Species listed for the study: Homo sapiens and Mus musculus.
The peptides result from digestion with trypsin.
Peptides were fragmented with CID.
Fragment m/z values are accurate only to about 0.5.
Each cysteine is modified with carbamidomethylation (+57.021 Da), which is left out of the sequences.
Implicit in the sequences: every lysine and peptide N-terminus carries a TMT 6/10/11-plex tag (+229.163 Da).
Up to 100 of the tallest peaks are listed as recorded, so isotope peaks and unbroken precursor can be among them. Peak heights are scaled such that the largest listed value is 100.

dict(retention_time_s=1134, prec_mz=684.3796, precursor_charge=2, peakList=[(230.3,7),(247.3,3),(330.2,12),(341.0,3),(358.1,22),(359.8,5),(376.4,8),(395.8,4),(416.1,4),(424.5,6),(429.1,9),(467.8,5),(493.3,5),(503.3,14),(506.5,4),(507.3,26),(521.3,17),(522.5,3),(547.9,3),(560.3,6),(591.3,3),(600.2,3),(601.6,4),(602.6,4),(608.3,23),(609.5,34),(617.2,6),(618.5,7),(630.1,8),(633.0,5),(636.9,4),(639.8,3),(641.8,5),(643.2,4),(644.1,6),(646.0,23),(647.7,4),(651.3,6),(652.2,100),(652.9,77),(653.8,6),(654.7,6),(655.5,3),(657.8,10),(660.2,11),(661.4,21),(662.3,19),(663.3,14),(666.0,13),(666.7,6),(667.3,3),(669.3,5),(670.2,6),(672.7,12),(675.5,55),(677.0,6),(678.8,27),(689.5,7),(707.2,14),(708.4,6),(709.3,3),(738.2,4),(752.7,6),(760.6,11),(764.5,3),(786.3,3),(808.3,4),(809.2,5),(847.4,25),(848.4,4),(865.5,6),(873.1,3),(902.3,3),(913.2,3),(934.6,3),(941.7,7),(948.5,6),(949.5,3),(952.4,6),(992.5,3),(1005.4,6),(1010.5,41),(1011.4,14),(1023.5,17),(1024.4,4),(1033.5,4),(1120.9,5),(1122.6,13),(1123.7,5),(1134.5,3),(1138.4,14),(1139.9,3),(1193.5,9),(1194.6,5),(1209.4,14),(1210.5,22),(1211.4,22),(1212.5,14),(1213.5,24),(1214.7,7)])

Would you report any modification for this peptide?
No reportable modification.

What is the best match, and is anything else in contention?
QYSVTGSAVAR 0.99

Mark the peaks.
330.2: a1
358.1: b1
416.1: y4
493.3: a2
503.3: y5 or b2-H2O
521.3: b2
522.5: b2 iso1
560.3: y6
591.3: b3-NH3
608.3: b3
661.4: y7
675.5: parent-H2O(2+)
689.5: b4-H2O
707.2: b4
708.4: b4 iso1
760.6: y8
808.3: b5
847.4: y9
865.5: b6
952.4: b7
992.5: y10-H2O
1005.4: b8-H2O
1010.5: y10
1011.4: y10 iso1
1023.5: b8
1024.4: b8 iso1
1122.6: b9
1123.7: b9 iso1
1193.5: b10
1194.6: b10 iso1